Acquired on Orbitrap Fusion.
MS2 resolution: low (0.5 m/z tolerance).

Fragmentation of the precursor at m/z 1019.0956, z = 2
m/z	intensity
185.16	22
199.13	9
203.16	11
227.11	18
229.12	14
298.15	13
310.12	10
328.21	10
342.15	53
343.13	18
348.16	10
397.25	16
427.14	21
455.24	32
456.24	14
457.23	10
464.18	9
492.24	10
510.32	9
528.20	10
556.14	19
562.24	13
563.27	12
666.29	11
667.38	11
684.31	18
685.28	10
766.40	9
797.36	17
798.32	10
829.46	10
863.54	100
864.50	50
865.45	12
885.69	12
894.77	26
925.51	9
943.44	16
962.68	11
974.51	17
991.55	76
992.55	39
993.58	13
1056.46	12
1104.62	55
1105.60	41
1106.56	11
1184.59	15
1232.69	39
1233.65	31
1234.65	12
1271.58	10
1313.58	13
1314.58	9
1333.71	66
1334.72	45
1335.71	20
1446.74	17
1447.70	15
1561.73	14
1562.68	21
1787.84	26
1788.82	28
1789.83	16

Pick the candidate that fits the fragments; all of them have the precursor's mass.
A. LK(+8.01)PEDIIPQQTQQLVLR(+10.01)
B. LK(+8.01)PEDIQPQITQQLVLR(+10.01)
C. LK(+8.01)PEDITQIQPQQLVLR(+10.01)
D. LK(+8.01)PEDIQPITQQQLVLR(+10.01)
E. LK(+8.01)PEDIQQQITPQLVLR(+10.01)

C, LK(+8.01)PEDITQIQPQQLVLR(+10.01).

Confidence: 0.99
Peak assignments:
- y7, 863.54
- y8, 991.55
- y11, 1333.71
- y9, 1104.62
- y7 isotope, 864.50
- y11 isotope, 1334.72
- y9 isotope, 1105.60
- y8 isotope, 992.55
- y10, 1232.69
- y10 isotope, 1233.65
- y15 isotope, 1788.82
- y15, 1787.84
- y1, 185.16
- y12, 1446.74
- y8-17, 974.51
- y3, 397.25
- y12 isotope, 1447.70
- y13, 1561.73
- y2, 298.15
- y16^2, 962.68
- y11^2, 667.38
- b11, 1271.58
- y4-18, 492.24
- y4, 510.32
- y6, 766.40